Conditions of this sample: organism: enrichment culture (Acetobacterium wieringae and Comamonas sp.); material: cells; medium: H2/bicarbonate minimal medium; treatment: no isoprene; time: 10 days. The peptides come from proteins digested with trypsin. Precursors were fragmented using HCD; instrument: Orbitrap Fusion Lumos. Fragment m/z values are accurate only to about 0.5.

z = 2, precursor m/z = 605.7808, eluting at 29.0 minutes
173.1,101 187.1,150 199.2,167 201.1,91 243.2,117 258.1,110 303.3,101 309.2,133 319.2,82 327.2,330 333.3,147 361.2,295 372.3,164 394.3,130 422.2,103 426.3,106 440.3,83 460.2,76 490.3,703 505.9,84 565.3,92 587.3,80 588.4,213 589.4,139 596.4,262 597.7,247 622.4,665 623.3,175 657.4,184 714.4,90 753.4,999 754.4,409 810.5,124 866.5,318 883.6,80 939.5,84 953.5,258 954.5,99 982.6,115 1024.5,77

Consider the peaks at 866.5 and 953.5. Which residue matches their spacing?
Gap: 87.0 | Match: serine (S) | Residue mass: 87.0

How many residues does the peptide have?
12 residues long.

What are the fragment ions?
565.3 is y5; 622.4 is y6; 753.4 is y7; 866.5 is y8; 953.5 is y9; 1024.5 is y10; 187.1 is b2; 258.1 is b3; 589.4 is b6; 460.2 is y4-H2O; 327.2 is b4-H2O; 440.3 is b5-H2O; 623.3 is y6 M+1; 754.4 is y7 M+1; 954.5 is y9 M+1

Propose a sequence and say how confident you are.
EGASIMGSTMAR
Conf.: near certain
Next best: none found

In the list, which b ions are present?
b2, b3 and b6.

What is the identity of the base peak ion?
m/z 753.4 is identified as y7, representing the last 7 residues (MGSTMAR), charge 1+.

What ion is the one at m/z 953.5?
The ion y9 accounts for m/z 953.5: the last 9 residues (SIMGSTMAR), charge 1+.

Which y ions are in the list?
y5, y6, y7, y8, y9 and y10.